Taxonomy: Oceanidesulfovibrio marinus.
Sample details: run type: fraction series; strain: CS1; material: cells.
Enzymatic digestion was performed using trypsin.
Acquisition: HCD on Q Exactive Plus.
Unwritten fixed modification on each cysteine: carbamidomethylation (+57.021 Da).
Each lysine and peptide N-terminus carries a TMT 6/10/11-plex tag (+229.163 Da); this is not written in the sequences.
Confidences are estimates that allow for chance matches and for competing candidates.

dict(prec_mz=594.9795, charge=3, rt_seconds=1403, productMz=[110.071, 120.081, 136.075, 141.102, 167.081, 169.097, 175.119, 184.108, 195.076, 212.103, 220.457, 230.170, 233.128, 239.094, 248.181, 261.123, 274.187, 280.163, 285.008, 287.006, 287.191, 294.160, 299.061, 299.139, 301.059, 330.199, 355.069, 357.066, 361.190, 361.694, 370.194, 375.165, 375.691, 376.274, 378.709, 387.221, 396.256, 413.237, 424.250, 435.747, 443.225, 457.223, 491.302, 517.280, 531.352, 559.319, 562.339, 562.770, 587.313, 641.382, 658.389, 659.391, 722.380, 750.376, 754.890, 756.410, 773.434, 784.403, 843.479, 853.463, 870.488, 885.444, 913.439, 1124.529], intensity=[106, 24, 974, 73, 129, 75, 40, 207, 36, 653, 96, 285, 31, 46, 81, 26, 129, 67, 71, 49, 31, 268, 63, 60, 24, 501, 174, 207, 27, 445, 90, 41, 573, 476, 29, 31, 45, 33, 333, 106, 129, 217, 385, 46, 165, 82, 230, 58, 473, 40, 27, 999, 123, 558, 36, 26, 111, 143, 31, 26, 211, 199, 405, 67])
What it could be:
- GHYYYPNPADK (99%)
Chemical formula: C78[13C]8H121N17[15N]2O22
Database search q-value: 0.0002
Residues whose order the peaks leave open: none
Assignments: y(1) at 376.274 | y(2) at 491.302 | y(3) at 562.339 | y(4) at 659.391 | y(4)++ at 330.199 | y(5) at 773.434 | y(5)++ at 387.221 | y(6) at 870.488 | y(6)++ at 435.747 | y(7)++ at 517.280 | b(1) at 287.191 | b(2) at 424.250 | b(3) at 587.313 | b(3)++ at 294.160 | b(4) at 750.376 | b(4)++ at 375.691 | b(5) at 913.439 | b(5)++ at 457.223 | b(7) at 1124.529 | b(7)++ at 562.770 | y(4)-H2O at 641.382 | y(5)-NH3 at 756.410 | y(5)-NH3++ at 378.709 | y(6)-NH3 at 853.463 | a(2) at 396.256 | a(3) at 559.319 | a(4) at 722.380 | a(5) at 885.444 | internal PA-CO at 141.102 | internal PA at 169.097 | internal PN-CO at 184.108 | internal PN at 212.103 | internal YP-CO at 233.128 | internal YP at 261.123 | internal YPN at 375.165 | Imm-H at 110.071 | Imm-Y at 136.075 | whole tag at 230.170